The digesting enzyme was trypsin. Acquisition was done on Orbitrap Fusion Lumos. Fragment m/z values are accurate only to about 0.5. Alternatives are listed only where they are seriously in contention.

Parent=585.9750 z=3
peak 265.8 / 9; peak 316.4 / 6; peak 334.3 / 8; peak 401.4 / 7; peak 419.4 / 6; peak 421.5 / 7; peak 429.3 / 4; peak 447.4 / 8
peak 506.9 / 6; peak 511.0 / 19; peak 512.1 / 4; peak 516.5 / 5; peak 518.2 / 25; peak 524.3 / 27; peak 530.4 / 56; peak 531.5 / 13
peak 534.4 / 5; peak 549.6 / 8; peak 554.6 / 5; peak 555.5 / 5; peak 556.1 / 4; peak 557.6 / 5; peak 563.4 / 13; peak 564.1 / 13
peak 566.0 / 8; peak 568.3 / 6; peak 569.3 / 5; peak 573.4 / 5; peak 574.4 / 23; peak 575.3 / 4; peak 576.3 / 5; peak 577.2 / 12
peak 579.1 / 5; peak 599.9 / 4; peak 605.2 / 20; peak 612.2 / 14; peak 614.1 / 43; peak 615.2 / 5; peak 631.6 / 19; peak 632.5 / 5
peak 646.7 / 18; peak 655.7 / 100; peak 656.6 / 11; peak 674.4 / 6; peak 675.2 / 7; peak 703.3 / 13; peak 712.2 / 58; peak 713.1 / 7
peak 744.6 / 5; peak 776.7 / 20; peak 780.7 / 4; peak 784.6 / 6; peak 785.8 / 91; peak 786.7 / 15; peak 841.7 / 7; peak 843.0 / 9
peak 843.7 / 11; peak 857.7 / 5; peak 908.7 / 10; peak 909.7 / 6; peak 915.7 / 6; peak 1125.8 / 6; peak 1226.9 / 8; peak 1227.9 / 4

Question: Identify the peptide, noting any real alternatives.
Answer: ADFISLHMPLTPATNK
Match confidence: 99%

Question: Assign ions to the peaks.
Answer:
530.4 y5
265.8 y5^2
631.6 y6
421.5 y8^2
555.5 y10^2
612.2 y11^2
655.7 y12^2
712.2 y13^2
785.8 y14^2
524.3 y14^3
843.0 y15^2
334.3 b3
447.4 b4
534.4 b5
506.9 b9^2
563.4 b10^2
1226.9 b11
614.1 b11^2
531.5 y5 13C
632.5 y6 13C
1227.9 b11 13C

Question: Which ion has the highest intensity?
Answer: m/z 655.7 corresponds to y12^2, i.e. the last 12 residues (SLHMPLTPATNK), charge 2+.

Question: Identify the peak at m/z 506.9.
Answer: m/z 506.9 is labelled b9^2, which refers to the first 9 residues (ADFISLHMP), charge 2+.

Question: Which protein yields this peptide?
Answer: D-3-phosphoglycerate dehydrogenase (SELMODRAFT_102593, D8RVU4), residues 281 to 296; the same sequence is also encoded elsewhere (other genes: 1).

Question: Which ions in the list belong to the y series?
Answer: y5, y6, y8, y10, y11, y12, y13, y14 and y15.